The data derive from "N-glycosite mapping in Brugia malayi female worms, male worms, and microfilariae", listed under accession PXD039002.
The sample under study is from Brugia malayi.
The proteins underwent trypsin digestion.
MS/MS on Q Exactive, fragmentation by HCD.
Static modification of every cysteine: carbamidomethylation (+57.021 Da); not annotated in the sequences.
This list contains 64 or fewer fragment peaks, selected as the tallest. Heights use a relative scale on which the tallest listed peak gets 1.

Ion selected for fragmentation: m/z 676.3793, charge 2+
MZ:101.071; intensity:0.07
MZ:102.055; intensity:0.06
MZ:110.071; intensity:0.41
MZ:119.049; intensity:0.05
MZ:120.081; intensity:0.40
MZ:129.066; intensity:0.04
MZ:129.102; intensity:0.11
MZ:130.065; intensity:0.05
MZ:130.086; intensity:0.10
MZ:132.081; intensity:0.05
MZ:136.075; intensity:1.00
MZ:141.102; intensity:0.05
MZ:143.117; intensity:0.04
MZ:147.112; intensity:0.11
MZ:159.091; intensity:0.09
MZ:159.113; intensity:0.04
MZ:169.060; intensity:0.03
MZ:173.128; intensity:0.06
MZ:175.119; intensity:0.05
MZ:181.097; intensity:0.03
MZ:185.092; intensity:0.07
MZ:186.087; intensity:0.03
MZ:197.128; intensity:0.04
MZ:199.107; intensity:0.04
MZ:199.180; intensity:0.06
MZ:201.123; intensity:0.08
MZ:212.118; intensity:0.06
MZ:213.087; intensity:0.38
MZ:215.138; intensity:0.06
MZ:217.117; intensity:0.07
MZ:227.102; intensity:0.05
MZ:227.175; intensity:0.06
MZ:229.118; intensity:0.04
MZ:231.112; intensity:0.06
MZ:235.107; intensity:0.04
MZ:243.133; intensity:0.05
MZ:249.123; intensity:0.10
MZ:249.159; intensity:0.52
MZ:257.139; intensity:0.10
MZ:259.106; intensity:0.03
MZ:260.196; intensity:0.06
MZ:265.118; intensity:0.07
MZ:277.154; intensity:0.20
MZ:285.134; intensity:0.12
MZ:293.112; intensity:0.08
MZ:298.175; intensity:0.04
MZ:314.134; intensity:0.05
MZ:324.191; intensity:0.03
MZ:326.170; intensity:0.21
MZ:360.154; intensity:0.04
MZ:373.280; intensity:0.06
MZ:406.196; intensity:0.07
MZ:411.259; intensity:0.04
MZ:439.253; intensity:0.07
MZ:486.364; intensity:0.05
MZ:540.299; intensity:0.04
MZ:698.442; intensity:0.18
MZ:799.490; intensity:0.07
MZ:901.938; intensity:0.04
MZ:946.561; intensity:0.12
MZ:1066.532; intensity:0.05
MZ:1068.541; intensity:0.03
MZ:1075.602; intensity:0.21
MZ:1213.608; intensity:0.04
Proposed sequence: LYEFTPDILLK - 99%
Mods: none | Precursor mass error: +0.4 ppm | Protein: Citrate synthase (bma-cts-1, A0A0H5S3C9) | Position in protein: 434-444
Annotation:
y1	147.11
y2	260.20
y3	373.28
y4	486.36
y6	698.44
y7	799.49
y8	946.56
y9	1075.60
b2	277.15
b3	406.20
y1-18	129.10
y1-17	130.09
a2	249.16
TP-18 internal	181.10
PD-28 internal	185.09
TP internal	199.11
IL-28 internal	199.18
DI-28 internal	201.12
PD internal	213.09
IL internal	227.18
DI internal	229.12
FT-18 internal	231.11
FT internal	249.12
YE-28 internal	265.12
YE internal	293.11
TPD internal	314.13
PDI internal	326.17
PDIL internal	439.25
imm E	102.06
imm F	120.08
imm Y	136.08